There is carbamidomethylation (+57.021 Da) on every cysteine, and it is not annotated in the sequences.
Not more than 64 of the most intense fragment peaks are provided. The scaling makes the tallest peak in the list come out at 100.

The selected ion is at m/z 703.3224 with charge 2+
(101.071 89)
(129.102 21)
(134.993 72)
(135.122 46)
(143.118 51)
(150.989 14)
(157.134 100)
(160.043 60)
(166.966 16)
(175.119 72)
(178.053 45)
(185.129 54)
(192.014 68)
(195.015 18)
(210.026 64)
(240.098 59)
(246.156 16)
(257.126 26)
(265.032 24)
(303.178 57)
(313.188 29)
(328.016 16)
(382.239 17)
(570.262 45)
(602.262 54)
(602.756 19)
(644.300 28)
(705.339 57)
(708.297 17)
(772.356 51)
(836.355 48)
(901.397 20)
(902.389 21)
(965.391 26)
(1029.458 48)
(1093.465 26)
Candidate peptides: {"ALQQEQEM[+15.9949]EQR": "99%"}
Chemical formula: C55H92N18O23S
Theoretical neutral mass: 1404.6303 Da
Precursor mass error: -0.1 ppm
Bond coverage: 7 of 10
Measured neutral mass: 1404.630 Da
Marked peaks: 157.13 [a2]; 101.07 [imm(Q)]; 175.12 [y1]; 303.18 [y2]; 602.26 [y9-18^2]; 185.13 [b2]; 772.36 [y6-64]; 836.36 [y6]; 1029.46 [y8-64]; 313.19 [b3]; 644.30 [y5-64]; 965.39 [y7]; 1093.47 [y8]; 901.40 [y7-64]; 602.76 [y9-17^2]; 708.30 [y5]

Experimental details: The biological material was derived from Mus musculus. Proteolysis was carried out with trypsin. Spectra were acquired by HCD fragmentation; the instrument was LTQ Orbitrap Velos.